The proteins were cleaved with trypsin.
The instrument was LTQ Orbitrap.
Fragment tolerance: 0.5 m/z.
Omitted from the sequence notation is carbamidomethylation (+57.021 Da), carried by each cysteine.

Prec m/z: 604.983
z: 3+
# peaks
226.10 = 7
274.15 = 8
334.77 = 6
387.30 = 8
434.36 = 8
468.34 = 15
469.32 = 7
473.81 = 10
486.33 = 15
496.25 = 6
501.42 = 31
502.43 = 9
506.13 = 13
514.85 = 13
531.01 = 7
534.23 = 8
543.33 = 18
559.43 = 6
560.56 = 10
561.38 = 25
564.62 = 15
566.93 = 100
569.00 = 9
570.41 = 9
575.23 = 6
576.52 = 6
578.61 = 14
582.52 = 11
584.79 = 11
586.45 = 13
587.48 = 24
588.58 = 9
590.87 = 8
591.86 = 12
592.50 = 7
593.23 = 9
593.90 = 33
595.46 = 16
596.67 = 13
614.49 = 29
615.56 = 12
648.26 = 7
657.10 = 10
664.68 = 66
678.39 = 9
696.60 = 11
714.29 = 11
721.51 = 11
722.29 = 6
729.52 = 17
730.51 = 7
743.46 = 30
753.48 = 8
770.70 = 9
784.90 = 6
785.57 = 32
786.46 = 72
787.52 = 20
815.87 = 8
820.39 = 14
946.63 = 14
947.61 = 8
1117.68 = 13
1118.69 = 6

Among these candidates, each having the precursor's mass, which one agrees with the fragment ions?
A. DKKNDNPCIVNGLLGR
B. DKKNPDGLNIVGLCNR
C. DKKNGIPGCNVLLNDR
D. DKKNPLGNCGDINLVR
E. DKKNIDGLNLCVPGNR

Option D, DKKNPLGNCGDINLVR.

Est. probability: 99%
Peak labels: {"566.93": "y15+++", "786.46": "y7", "664.68": "y12++", "785.57": "y14++", "501.42": "y4", "614.49": "y5", "787.52": "y7 13C", "729.52": "y6", "486.33": "b4", "468.34": "b4-H2O", "946.63": "y8", "1117.68": "y10", "615.56": "y5 13C", "696.60": "b6", "721.51": "y13++", "473.81": "y8++", "657.10": "b12++", "678.39": "b6-H2O", "770.70": "b14++", "502.43": "y4 13C", "434.36": "b8++", "387.30": "y3", "274.15": "y2", "947.61": "y8 13C", "753.48": "b7", "531.01": "y9++", "730.51": "y6 13C", "1118.69": "y10 13C", "559.43": "y10++"}